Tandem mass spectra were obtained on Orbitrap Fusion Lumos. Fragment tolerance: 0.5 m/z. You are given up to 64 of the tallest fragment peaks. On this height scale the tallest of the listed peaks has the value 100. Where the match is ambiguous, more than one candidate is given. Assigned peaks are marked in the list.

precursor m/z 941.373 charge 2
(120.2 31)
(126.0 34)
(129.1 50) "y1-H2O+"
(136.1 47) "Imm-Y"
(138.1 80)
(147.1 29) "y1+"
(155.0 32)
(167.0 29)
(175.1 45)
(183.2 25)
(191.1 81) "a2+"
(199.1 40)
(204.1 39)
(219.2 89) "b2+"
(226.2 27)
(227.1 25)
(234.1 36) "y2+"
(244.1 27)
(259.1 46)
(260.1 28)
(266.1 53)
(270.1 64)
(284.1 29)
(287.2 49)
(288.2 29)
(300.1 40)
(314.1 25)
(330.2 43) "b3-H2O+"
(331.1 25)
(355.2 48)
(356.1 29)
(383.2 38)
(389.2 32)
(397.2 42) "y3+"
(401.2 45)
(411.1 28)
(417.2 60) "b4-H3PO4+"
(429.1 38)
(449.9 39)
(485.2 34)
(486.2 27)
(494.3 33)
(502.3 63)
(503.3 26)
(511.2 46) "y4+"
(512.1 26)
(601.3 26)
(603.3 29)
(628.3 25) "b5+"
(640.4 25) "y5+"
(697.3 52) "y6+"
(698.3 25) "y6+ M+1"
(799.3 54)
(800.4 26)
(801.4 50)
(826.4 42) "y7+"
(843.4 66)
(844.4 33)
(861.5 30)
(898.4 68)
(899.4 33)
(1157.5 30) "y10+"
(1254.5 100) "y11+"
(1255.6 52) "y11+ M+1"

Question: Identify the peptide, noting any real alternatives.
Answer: FAES[Phospho]LPSDEEGENYSK
Chance of being right: 98%

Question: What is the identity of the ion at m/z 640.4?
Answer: mz=640.4; ion=y5+; description=the last 5 residues (ENYSK), charge 1+

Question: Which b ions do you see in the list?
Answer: b2 and b5.

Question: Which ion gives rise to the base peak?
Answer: Assignment for m/z 1254.5: y11+, i.e. the last 11 residues (PSDEEGENYSK), charge 1+.